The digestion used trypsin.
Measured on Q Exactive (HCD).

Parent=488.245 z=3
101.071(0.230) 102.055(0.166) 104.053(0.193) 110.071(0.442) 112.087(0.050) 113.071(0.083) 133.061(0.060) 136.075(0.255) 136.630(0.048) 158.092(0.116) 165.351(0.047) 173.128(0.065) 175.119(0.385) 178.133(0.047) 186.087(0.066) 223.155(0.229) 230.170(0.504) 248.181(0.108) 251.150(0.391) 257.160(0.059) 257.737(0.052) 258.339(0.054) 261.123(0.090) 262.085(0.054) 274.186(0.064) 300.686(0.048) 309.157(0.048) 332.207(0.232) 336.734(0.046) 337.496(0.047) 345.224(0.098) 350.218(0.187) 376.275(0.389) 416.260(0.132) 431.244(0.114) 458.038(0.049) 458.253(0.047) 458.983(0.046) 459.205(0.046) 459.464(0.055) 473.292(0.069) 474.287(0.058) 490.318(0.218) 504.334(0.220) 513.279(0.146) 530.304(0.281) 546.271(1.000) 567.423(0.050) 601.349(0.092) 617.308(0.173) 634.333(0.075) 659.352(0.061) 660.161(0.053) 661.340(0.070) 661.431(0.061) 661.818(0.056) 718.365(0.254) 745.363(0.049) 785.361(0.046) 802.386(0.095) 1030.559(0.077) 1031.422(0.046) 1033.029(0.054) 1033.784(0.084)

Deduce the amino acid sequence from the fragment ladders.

With m/z 488.245 and charge 3+, the precursor has a neutral mass of 1461.713 Da.

y ions, from the C-terminus, starting at water plus a proton (19.018):
y1 175.119: +156.101 = R
y2 274.186: +99.067 = V
y3 345.224: +71.038 = A
y4 416.260: +71.036 = A
y5 530.304: +114.044 = N
y6 661.340: +131.036 = M
y7 718.365: +57.025 = G
Delta mass, final y ion to intact peptide (MH+): 744.36 = a stretch of undetermined residues

b series (read from the N-terminus; start 1.007, a proton):
b 431.244: +430.237 = a gap, perhaps N + S, after taking off the terminal +229.16
b 546.271: +115.027 = D
b 617.308: +71.037 = A
b 745.363: +128.055 = Q
b 802.386: +57.023 = G

Sequence with mass gaps: [430.237 Da]DAQGMNAAVR.

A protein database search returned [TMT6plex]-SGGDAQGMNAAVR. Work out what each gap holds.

[TMT6plex]-SGG weighs 430.238, for the gap of 430.237.
The peptide's calculated mass is 1461.720 Da.

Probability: 99%
Labelled peaks: y1 at 175.119; y2 at 274.186; y3 at 345.224; y4 at 416.260; y5 at 530.304; y6 at 661.340; y7 at 718.365; b3 at 431.244; b4 at 546.271; b5 at 617.308; b6 at 745.363; b7 at 802.386; y1-NH3 at 158.092; y2-NH3 at 257.160; y5-NH3 at 513.279; b7-NH3 at 785.361; imm. Q at 101.071; imm. M at 104.053; imm. R-NH3 at 112.087; intact tag at 230.170